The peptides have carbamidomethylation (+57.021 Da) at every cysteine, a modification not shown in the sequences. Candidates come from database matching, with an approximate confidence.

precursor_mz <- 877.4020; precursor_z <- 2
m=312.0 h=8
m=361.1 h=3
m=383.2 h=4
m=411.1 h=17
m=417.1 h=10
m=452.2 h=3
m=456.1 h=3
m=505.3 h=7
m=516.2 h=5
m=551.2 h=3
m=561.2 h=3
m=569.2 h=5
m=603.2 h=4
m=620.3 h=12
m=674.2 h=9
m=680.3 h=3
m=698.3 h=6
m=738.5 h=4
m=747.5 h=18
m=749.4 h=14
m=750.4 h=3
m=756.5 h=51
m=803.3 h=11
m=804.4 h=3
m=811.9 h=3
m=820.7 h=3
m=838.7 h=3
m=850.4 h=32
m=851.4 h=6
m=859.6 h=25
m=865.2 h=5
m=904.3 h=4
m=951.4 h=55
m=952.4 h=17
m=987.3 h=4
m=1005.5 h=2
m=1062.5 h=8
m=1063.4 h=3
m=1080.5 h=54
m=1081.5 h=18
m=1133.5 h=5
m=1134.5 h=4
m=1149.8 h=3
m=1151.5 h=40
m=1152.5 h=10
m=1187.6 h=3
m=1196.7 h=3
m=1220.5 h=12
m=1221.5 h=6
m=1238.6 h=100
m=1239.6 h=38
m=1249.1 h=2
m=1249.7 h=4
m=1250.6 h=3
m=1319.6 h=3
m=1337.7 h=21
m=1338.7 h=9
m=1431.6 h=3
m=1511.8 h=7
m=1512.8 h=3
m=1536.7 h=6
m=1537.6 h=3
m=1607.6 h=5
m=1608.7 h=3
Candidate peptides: no peptide assigned
Neutral mass: 1752.789 Da

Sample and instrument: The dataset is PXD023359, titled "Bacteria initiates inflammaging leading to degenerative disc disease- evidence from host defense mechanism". The sample analysed here came from Homo sapiens. The sample: clinical group: herniated disc. The digest was prepared with trypsin. For these measurements the instrument was LTQ Orbitrap Velos and fragmentation was done by CID. Fragment tolerance: 0.5 m/z.